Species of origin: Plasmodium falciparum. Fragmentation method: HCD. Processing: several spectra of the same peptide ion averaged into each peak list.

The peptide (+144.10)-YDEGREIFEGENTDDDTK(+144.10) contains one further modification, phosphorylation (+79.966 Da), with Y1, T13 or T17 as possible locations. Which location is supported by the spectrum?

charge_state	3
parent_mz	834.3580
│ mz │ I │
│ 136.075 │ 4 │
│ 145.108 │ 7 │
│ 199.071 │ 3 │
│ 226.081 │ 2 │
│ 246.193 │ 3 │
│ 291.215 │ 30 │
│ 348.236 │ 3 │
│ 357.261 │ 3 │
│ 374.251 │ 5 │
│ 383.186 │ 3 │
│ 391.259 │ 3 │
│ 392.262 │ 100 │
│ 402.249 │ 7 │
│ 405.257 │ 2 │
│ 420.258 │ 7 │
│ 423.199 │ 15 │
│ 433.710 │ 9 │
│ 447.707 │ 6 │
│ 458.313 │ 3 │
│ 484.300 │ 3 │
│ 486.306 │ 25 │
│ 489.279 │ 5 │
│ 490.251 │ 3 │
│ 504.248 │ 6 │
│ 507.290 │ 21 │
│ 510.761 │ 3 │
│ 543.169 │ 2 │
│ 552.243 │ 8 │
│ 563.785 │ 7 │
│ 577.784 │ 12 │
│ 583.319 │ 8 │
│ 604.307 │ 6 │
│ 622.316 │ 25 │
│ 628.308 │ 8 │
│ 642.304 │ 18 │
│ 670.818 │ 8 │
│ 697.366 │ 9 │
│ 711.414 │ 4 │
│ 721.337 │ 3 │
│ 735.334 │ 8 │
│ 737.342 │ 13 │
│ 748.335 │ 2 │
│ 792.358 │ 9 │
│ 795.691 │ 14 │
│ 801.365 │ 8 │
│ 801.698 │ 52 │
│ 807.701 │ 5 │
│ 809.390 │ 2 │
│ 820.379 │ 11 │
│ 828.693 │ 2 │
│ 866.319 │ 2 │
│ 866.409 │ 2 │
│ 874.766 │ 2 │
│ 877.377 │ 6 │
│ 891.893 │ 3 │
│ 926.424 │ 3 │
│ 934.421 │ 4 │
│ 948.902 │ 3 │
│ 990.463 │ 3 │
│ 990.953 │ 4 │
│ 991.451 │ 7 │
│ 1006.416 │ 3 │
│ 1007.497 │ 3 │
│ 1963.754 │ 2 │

The signal assigned to y2 at 392.262, y3 at 507.290 and y4 at 622.316 is compatible with T13 and not with T17. The signal assigned to b2 at 423.199, b8(2+) at 577.784 and b9(2+) at 642.304 is compatible with T13 and not with Y1. Modification site T13, peptide (+144.10)-YDEGREIFEGENT(+79.97)DDDTK(+144.10).

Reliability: high, 99%
Assignments: 136.075 (immonium Y), 145.108 (whole tag), 291.215 (y1), 374.251 (y2-18), 383.186 (b5(2+)), 392.262 (y2), 423.199 (b2), 447.707 (b6(2+)), 489.279 (y3-18), 504.248 (b7(2+)), 507.290 (y3), 552.243 (b3), 577.784 (b8(2+)), 604.307 (y4-18), 622.316 (y4), 642.304 (b9(2+)), 670.818 (b10(2+)), 735.334 (b11(2+)), 737.342 (y5), 748.335 (b5-17), 792.358 (b12(2+)), 801.698 (parent-98(3+)), 820.379 (y6-98), 877.377 (b6-17), 926.424 (y15-98(2+)), 934.421 (y7-98), 948.902 (b15-98(2+)), 990.463 (b7-17), 990.953 (y16-98(2+)), 991.451 (y16-98(2+) iso1), 1006.416 (b16-98(2+)), 1007.497 (b7)